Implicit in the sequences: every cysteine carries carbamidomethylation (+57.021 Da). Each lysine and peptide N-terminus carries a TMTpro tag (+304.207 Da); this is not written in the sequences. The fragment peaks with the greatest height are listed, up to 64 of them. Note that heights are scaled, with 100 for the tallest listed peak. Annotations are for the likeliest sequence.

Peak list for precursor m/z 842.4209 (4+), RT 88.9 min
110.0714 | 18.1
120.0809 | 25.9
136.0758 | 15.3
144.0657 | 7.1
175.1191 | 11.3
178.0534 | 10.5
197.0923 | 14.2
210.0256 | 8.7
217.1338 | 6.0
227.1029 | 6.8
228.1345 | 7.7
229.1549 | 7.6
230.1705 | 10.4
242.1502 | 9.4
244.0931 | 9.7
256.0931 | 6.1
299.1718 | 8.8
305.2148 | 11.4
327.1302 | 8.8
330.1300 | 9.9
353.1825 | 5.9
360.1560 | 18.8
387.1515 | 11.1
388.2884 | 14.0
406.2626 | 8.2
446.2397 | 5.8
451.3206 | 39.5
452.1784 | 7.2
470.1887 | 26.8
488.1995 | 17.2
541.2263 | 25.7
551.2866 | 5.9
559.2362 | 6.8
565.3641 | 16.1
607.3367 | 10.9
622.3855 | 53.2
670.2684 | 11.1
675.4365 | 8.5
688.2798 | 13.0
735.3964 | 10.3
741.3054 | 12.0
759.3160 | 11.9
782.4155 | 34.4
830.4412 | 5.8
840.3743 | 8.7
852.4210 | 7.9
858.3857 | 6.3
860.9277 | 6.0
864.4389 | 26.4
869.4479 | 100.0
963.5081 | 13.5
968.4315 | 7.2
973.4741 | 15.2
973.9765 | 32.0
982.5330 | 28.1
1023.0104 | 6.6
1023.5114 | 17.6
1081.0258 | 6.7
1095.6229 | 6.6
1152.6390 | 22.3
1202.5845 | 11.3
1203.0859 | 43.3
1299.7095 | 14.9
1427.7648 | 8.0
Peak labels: 973.9765 y17++ isotope; 864.4389 b5+; 120.0809 immonium F; 973.4741 y17++; 963.5081 b6+; 305.2148 intact tag; 1202.5845 y21++; 175.1191 y1+; 607.3367 b3+; 735.3964 b4+; 406.2626 b1+; 1023.0104 y18++; 551.2866 y10++; 830.4412 y8+; 446.2397 y4+
Peptide: TSNQEVPFDVPELWFGDDRPSLSPSSR
Estimated probability: 0.90
PTMs: only the fixed ones
Formula: C143[13C]7H225N37[15N]2O49
Theoretical neutral mass: 3365.6489 Da
Explained intensity: 20%
Backbone bonds with an ion: 11 of 26
From protein: Leucine-rich PPR motif-containing protein, mitochondrial (Lrpprc, Q6PB66)

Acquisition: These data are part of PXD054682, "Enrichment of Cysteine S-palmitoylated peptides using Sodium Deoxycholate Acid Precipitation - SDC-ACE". Species in the dataset: Acyrthosiphon pisum and Mus musculus. Sample conditions: material: tissue membrane protein fraction (pooled TMT mix of six tissues); tmt channels: kidney, heart, brain, liver, brown adipose tissue, white adipose tissue (2 replicates each), tissue mixture; extract: SDC-ACE enriched de-palmitoylated peptides; method: TMTpro labelling, high pH RP fractionation, Orbitrap Exploris 480, HCD; fraction: high pH fraction 04. The digestion used trypsin. Spectra were acquired by HCD fragmentation.